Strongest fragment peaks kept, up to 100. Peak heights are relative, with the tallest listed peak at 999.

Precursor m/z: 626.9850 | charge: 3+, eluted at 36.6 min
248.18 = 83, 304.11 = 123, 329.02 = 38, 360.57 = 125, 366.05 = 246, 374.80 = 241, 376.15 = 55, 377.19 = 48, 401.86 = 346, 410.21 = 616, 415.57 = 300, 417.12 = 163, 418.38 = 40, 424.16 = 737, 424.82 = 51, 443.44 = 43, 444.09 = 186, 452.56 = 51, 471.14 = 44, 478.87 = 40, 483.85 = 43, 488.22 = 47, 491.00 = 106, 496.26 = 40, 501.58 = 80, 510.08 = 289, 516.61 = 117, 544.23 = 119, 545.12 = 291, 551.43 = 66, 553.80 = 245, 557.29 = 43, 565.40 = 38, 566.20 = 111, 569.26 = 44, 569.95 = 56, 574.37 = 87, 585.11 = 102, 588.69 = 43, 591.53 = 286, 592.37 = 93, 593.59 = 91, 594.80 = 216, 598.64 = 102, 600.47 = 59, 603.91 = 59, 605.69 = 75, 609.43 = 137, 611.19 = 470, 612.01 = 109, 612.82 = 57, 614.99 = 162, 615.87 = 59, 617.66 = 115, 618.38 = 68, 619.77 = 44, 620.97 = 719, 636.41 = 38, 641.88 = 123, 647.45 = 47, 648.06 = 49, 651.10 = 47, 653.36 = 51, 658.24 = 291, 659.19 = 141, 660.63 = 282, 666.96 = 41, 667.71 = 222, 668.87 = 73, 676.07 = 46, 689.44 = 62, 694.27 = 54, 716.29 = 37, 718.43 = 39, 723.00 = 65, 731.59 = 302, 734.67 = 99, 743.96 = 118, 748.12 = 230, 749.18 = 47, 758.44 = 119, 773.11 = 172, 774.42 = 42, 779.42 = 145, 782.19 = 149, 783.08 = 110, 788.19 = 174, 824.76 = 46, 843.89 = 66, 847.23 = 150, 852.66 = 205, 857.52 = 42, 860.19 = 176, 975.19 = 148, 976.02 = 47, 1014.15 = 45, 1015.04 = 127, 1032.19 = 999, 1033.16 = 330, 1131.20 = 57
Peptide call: [TMT6plex]-PSGNYVGDSDLQLER
Match confidence: secure
Next best: none close
Molecular formula: C77[13C]4H128N21[15N]O29
Calculated monoisotopic mass: 1877.9322 Da
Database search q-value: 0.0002
From protein: Tubulin beta-3 chain (Tubb3, Q9ERD7)
Residues: 32-46
Taxon: Mus musculus
Precursor neutral mass: 1877.933 Da
Specificity: one end was not made by the enzyme
Order taken from the database: P1-G3
Ion assignments: y2 at 304.11, y3 at 417.12, b6^2 at 424.16, b7^2 at 452.56, b3 at 471.14, y8^2 at 488.22, b8^2 at 510.08, y9^2 at 516.61, y4 at 545.12, b9^2 at 553.80, y10^2 at 566.20, b4 at 585.11, b10^2 at 611.19, p-H2O^3 at 620.97, y5 at 658.24, y5 M+1 at 659.19, b11^2 at 667.71, b12^2 at 731.59, b5 at 748.12, b5 M+1 at 749.18, y6 at 773.11, b13^2 at 788.19, b6 at 847.23, b14^2 at 852.66, y7 at 860.19, y8 at 975.19, y8 M+1 at 976.02, y9 at 1032.19, y9 M+1 at 1033.16, y10 at 1131.20

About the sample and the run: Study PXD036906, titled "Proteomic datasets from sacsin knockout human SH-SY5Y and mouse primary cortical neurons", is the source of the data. The sample was sourced from Mus musculus. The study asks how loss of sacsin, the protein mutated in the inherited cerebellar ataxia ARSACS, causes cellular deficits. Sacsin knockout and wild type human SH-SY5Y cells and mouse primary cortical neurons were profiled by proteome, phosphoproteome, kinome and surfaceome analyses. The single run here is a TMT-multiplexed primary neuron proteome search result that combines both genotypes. The peptides result from digestion with trypsin. MS/MS fragmentation: CID. Low-resolution MS/MS; allow 0.5 m/z on fragment masses.